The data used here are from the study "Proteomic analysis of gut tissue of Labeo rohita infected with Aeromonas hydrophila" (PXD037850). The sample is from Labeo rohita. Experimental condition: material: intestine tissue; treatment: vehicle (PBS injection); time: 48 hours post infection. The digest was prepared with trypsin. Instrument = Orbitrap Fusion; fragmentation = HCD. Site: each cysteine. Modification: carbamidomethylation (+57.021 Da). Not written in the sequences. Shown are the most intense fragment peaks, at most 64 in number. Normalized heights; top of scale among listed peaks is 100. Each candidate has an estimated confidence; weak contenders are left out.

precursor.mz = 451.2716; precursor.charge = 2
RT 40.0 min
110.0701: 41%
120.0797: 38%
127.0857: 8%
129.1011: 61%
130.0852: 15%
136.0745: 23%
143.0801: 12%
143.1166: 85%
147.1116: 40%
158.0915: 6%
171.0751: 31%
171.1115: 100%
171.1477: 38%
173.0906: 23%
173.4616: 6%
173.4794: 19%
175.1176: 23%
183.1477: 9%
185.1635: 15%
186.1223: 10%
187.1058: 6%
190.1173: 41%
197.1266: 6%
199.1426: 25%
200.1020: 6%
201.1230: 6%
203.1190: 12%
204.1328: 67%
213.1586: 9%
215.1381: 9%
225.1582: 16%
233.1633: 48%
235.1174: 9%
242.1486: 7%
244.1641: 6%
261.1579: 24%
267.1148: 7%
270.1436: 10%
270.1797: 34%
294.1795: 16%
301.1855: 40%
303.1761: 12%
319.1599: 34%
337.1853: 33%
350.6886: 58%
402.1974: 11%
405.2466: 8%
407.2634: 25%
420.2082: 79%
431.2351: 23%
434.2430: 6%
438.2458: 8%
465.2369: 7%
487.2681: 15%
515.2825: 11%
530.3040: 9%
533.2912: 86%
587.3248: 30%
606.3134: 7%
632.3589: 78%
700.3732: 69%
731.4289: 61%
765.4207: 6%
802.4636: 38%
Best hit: VAVVITDGK
Reliability: 99%
Precursor error: +0.7 ppm
Matched intensity: 53%
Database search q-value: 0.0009
Order not fixed by the main ion series: none
Matched peaks: b2 = 171.1115, y5 = 533.2912, a2 = 143.1166, y4 = 420.2082, y6 = 632.3589, y2 = 204.1328, y1-H2O = 129.1011, y7 = 731.4289, y1 = 147.1116, y8 = 802.4636, int(VV-CO) = 171.1477, b3 = 270.1797, y3 = 319.1599, int(VV) = 199.1426, int(VI-CO) = 185.1635, y1-NH3 = 130.0852, y4-H2O = 402.1974, y5-H2O = 515.2825, y2-H2O = 186.1223, int(IT) = 215.1381, int(VI) = 213.1586, int(IT-H2O) = 197.1266, y2-NH3 = 187.1058
Further peaks fit a co-eluting peptide: KQMVVDVLHPGK [z=3] - y3 = 301.1855, y4 = 438.2458, b4 = 487.2681, y7 = 765.4207